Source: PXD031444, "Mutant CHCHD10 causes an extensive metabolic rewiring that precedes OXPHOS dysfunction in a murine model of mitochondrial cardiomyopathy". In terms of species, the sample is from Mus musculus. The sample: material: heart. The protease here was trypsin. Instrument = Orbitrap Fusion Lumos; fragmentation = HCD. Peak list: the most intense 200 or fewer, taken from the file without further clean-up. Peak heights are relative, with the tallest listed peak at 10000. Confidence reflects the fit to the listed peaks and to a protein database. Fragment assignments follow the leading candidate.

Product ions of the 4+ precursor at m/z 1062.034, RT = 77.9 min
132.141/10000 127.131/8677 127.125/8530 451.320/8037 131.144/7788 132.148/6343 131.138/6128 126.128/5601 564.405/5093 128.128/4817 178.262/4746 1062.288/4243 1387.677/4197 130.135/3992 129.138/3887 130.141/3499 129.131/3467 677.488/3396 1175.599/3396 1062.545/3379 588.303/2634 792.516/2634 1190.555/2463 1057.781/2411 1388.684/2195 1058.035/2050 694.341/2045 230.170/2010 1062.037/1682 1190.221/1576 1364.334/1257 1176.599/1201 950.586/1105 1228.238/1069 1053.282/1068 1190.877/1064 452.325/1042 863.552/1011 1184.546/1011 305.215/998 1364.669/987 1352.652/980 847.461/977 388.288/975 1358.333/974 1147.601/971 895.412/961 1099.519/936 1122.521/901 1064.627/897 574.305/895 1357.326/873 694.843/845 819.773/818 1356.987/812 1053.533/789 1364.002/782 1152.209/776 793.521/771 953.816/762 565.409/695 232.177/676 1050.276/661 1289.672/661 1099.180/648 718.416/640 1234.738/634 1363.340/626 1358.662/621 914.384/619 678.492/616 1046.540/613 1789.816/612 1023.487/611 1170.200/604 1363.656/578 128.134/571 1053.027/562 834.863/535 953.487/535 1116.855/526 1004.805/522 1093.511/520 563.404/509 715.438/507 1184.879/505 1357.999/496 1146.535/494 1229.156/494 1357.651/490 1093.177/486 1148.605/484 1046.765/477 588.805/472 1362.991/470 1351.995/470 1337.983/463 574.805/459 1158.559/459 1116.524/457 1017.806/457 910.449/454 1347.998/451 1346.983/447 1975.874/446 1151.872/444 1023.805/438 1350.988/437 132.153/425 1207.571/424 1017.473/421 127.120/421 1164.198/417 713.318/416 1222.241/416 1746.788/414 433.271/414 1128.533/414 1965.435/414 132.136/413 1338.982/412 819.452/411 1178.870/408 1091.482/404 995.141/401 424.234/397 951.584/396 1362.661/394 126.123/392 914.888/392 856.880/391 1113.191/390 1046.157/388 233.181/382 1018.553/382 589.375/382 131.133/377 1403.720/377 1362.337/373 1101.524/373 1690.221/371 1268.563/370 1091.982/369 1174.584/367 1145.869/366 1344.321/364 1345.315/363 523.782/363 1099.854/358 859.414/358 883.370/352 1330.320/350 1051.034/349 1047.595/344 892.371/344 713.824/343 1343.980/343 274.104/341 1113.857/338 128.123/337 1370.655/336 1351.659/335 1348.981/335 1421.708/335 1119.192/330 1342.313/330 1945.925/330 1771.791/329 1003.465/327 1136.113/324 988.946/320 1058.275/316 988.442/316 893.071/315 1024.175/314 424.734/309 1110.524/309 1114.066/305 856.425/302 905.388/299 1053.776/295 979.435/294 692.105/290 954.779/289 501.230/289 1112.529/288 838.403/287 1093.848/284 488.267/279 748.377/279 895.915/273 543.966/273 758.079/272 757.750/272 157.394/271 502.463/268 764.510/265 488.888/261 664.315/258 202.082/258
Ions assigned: no ion series assigned
First choice: unidentified